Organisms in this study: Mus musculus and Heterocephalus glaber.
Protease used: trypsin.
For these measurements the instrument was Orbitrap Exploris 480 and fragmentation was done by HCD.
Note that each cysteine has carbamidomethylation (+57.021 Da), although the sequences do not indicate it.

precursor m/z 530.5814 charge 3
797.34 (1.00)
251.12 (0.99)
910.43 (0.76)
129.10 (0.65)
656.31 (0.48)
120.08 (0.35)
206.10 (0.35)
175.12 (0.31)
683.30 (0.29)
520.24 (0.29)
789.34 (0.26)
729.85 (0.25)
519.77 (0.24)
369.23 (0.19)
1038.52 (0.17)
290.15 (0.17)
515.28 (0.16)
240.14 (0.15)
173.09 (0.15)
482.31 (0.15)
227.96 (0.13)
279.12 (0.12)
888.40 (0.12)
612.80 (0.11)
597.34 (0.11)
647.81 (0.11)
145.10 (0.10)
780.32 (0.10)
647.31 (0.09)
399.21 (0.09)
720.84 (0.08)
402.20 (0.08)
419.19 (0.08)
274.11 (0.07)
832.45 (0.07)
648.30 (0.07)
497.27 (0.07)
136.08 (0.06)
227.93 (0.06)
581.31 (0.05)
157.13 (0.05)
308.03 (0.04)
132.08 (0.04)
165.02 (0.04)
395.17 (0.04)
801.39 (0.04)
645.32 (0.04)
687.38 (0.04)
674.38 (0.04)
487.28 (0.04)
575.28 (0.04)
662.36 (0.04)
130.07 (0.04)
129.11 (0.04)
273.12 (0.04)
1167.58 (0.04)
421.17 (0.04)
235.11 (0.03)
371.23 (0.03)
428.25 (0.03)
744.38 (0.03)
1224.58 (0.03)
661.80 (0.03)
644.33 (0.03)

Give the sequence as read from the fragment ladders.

Neutral precursor mass: 1588.722 Da, from m/z 530.5814 at charge 3+.

y series read C-terminus first; origin at water plus a proton (19.018):
y1 175.12: +156.10 = R
y2 290.15: +115.03 = D
y3 419.19: +129.04 = E
y4 520.24: +101.05 = T
y5 683.30: +163.06 = Y
y6 797.34: +114.04 = N
y7 910.43: +113.09 = L/I
y8 1038.52: +128.09 = K
y ion 1224.58: +186.06 = perhaps W, or A + D, or E + G (order unknown)
Mass difference, last y ion to MH+: 365.15 = a gap of unknown composition

Partial sequence: [gap 365.15][gap 186.06]KLNYTEDR. L = Leu or Ile.

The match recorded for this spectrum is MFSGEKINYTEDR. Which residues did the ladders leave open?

The gap of 365.15 is MFS, calculated 365.141.
The gap of 186.06 is GE, calculated 186.064.
Its calculated mass is 1588.719 Da, and the precursor gives 1588.722.

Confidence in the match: 99%
Explained peaks:
797.34: y6
251.12: a2
910.43: y7
656.31: y11²⁺
120.08: Imm-F
175.12: y1
683.30: y5
520.24: y4
729.85: y12²⁺
519.77: y8²⁺
1038.52: y8
290.15: y2
279.12: b2
612.80: y10²⁺
647.81: y11-H2O²⁺ isotope
780.32: y6-NH3
647.31: y11-H2O²⁺
720.84: y12-H2O²⁺
402.20: internal-SGEK
419.19: y3
274.11: internal-SGE
136.08: Imm-Y
575.28: y9-H2O²⁺
129.11: Imm-R
273.12: y2-NH3
421.17: internal-FSGE
235.11: internal-FS
371.23: internal-EKI
428.25: internal-GEKI
1224.58: y10